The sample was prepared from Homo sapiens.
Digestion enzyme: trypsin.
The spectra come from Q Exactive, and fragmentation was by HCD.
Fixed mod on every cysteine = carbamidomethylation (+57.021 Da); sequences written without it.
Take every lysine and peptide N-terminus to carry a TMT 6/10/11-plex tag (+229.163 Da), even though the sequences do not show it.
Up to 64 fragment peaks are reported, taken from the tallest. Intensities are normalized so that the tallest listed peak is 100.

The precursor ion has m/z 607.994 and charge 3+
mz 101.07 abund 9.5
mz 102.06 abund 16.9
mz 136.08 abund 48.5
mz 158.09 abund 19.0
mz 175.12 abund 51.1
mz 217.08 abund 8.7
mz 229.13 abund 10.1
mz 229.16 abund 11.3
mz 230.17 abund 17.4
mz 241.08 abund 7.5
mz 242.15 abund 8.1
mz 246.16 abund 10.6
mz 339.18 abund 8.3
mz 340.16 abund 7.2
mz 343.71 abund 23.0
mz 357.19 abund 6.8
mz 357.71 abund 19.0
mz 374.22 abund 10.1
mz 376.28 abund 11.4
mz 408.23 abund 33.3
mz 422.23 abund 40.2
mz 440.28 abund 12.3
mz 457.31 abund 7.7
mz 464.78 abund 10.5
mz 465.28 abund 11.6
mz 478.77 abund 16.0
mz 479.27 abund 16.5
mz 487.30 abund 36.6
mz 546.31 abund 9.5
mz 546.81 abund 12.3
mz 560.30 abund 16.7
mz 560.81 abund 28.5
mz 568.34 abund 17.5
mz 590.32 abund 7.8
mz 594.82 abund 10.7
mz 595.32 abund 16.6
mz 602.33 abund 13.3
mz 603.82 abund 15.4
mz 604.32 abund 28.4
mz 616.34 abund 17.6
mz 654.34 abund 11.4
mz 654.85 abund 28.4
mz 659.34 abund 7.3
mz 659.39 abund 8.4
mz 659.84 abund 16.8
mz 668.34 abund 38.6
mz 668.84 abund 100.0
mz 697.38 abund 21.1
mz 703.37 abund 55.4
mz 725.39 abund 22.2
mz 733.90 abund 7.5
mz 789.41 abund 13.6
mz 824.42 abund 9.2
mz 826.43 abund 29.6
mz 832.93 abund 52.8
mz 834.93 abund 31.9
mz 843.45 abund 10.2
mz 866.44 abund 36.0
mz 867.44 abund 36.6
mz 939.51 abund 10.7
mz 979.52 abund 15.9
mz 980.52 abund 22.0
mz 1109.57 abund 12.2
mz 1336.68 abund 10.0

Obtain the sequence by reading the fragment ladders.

The uncharged mass of the precursor at m/z 607.994 (3+) is 1820.960 Da.

y series from the C-terminal end, starting value H2O + H+ (19.018):
y1 175.12: +156.10 = R
y2 246.16: +71.04 = A
y3 374.22: +128.06 = Q
y4 487.30: +113.08 = L/I
y5 616.34: +129.04 = E
y6 703.37: +87.03 = S
y7 866.44: +163.07 = Y
y8 979.52: +113.08 = L/I
Remainder from the last y ion to MH+: 842.45 = a gap (residues unknown)

b ions: N-terminus first, starting mass one proton (1.007):
b2 457.31: +456.30 = possibly A + R, or L/I + N, or Q + V, after taking off the terminal +229.16 (order not shown)
b ion 843.45: +386.14 = a gap (residues unknown)

Result: [456.30 Da][386.14 Da]LYSELQAR, incomplete where a mass is shown. Leu and Ile weigh the same, so both are written L.

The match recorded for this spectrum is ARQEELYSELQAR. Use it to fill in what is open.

[TMT6plex]-AR weighs 456.301, for the gap of 456.30.
QEE weighs 386.144, for the gap of 386.14.
Total: 1820.958 Da calculated, 1820.960 Da from the precursor.

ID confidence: confident, 99%
Ions assigned:
- 101.07: Imm-Q
- 102.06: Imm-E
- 136.08: Imm-Y
- 158.09: y1-NH3
- 175.12: y1
- 217.08: internal SE
- 229.13: y2-NH3
- 229.16: b2++
- 230.17: whole tag
- 242.15: internal LQ
- 246.16: y2
- 357.19: y3-NH3
- 357.71: b4++
- 374.22: y3
- 422.23: b5++
- 440.28: b2-NH3
- 457.31: b2
- 478.77: b6++
- 479.27: b6++ isotope
- 487.30: y4
- 560.30: b7++
- 568.34: b3-NH3
- 594.82: b8-H2O++
- 603.82: b8++
- 616.34: y5
- 659.34: b9-H2O++
- 668.34: b9++
- 697.38: b4-NH3
- 703.37: y6
- 826.43: b5-NH3
- 843.45: b5
- 866.44: y7
- 867.44: y7 isotope
- 939.51: b6-NH3
- 979.52: y8